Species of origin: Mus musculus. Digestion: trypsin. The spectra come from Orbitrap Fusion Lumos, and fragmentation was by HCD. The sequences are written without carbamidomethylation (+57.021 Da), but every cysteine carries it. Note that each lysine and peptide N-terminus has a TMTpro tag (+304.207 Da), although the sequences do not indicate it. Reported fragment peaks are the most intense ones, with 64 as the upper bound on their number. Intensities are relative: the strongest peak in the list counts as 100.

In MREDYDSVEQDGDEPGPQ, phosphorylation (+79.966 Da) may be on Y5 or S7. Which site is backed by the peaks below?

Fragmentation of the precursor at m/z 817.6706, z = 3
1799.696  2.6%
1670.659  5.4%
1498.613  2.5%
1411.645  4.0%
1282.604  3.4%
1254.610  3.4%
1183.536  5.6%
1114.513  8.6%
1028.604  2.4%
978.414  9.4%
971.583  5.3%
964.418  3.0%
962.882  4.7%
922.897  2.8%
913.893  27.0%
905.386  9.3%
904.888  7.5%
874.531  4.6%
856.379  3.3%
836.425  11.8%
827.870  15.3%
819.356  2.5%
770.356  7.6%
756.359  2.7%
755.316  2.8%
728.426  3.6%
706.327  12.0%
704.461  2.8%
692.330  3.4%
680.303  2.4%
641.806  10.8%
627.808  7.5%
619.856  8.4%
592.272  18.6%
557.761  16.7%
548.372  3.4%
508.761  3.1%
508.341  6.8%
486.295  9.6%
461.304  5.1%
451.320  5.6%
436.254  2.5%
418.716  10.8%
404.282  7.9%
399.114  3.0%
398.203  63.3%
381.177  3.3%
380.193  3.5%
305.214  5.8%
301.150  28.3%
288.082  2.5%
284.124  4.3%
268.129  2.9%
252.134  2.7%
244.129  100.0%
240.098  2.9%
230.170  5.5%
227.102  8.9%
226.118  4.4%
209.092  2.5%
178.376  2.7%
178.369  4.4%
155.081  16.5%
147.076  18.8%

So it is S7: MREDYDS(+79.97)VEQDGDEPGPQ. The site that agrees with b6++ at 557.761 and b6 at 1114.513 is S7 and not Y5.

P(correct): 99%
Annotated peaks:
244.129	y2
398.203	y4
301.150	y3
913.893	b13-H3PO4++
147.076	y1
592.272	b7-H3PO4++
557.761	b6++
155.081	internal-PG
827.870	b11-H3PO4++
706.327	b9-H3PO4++
836.425	b4
418.716	b4++
641.806	b8-H3PO4++
978.414	b14-H3PO4++
227.102	y2-NH3
1114.513	b6
770.356	b10-H3PO4++
305.214	tag ion
1183.536	b7-H3PO4
962.882	b13++
226.118	y2-H2O
284.124	y3-NH3
1411.645	b9-H3PO4
380.193	y4-H2O
1282.604	b8-H3PO4
381.177	y4-NH3
856.379	b12-H3PO4++
755.316	b9++
252.134	internal-PGP
288.082	internal-DGD
436.254	b1